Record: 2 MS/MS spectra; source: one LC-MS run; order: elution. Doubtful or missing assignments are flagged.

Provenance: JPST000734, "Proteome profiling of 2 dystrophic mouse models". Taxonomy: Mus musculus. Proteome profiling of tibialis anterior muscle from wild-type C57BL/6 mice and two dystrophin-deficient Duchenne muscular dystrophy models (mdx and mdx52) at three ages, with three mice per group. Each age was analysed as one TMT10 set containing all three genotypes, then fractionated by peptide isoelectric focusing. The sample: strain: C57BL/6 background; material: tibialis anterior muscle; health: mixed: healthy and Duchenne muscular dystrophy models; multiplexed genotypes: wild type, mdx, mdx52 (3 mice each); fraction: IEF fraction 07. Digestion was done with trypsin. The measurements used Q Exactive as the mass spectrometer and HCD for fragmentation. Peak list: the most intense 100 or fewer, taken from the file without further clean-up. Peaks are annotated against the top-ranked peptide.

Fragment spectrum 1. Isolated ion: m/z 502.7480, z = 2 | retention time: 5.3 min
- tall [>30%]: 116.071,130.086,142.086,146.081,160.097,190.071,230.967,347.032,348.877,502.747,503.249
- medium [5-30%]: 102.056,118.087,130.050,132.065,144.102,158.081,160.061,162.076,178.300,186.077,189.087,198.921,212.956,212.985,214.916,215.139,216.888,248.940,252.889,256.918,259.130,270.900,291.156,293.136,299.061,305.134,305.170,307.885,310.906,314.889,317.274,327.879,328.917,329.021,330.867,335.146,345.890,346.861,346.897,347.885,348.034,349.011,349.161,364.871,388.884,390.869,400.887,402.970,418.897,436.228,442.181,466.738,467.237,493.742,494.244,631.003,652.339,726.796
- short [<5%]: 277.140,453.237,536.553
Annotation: no ion series assigned
Match: no peptide assigned
Observed mass: 1003.481 Da

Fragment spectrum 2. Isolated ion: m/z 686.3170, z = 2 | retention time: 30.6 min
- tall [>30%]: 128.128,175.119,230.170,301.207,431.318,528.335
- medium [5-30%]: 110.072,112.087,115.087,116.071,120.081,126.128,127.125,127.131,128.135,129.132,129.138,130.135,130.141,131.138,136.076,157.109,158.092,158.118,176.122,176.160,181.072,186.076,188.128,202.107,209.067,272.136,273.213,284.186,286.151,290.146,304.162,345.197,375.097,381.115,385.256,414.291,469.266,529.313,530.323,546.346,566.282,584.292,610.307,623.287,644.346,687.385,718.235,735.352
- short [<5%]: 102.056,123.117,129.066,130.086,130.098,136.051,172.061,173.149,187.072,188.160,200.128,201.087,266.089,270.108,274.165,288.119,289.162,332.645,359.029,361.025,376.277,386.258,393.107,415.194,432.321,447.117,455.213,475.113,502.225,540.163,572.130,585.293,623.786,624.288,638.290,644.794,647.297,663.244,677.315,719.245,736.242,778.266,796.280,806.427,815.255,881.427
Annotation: no ion series assigned
Match: no peptide assigned
Observed mass: 1370.619 Da